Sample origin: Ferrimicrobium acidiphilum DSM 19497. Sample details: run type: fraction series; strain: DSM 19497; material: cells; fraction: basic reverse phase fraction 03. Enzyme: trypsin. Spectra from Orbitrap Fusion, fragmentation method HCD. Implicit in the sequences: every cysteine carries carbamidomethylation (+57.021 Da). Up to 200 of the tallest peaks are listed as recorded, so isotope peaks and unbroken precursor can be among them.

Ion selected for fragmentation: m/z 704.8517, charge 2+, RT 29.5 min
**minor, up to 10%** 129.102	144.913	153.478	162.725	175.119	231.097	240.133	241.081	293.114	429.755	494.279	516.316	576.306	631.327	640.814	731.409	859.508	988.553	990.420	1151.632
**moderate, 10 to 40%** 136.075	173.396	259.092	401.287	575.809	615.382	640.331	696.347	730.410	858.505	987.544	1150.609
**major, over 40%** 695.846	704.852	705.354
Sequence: EEYEKDVDLLR (99%)
Formula: C61H97N15O23
Monoisotopic mass: 1407.6882 Da
Precursor error: +0.5 ppm
Cleavages seen: 9 of 10
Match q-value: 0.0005
Source protein: Methylmalonyl-CoA carboxyltransferase 12S subunit (FEAC_22110, A0A0D8FUT2)
Position in protein: 452-462
Species: Ferrimicrobium acidiphilum
Precursor neutral mass: 1407.689 Da
Fragment annotation: parent++ at 704.852 | parent-H2O++ at 695.846 | parent++ M+1 at 705.354 | y6 at 730.410 | y7 at 858.505 | parent-H2O++ M+1 at 696.347 | y8 at 987.544 | y9++ at 575.809 | y5 at 615.382 | y3 at 401.287 | y9 at 1150.609 | b2 at 259.092 | y10++ at 640.331 | immonium Y at 136.075 | y1 at 175.119 | y7 M+1 at 859.508 | y9++ M+1 at 576.306 | int EY at 293.114 | a2 at 231.097 | y4 at 516.316 | y8 M+1 at 988.553 | y6 M+1 at 731.409 | y7++ at 429.755 | y10-H2O++ at 631.327 | y8++ at 494.279 | b2-H2O at 241.081